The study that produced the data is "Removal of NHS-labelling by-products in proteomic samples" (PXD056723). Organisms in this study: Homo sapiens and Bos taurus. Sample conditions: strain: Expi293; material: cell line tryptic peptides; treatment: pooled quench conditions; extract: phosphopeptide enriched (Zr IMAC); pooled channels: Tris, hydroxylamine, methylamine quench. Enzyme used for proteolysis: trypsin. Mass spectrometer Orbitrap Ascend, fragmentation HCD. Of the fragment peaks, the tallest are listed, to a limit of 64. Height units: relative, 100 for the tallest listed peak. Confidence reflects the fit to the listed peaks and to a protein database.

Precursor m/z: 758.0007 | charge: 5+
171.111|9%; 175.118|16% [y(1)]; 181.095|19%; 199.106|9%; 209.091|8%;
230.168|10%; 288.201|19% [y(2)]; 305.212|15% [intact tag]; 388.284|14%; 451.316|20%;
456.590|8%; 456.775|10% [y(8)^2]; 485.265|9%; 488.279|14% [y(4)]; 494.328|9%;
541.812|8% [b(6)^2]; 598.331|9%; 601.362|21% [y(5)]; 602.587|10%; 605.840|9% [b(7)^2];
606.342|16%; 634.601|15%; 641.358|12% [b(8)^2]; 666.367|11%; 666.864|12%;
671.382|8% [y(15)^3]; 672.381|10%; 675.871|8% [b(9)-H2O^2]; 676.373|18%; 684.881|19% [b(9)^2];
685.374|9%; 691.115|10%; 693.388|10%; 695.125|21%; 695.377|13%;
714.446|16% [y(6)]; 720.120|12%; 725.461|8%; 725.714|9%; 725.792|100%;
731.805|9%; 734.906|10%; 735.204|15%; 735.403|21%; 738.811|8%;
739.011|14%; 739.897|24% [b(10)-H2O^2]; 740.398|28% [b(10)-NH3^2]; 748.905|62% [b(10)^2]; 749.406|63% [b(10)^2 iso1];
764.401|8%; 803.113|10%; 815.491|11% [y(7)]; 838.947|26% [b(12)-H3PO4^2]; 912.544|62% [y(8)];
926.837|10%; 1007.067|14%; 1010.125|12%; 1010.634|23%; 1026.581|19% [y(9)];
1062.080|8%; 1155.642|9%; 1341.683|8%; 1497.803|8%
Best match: [+304.2071]-LRLEHEQASQPT[+79.9663]PEK[+304.2071]AQQNPTLLAELR (medium) or [+304.2071]-LRLEHEQAS[+79.9663]QPTPEK[+304.2071]AQQNPTLLAELR (very low)
Localization is not certain.
Observed mass: 3784.967 Da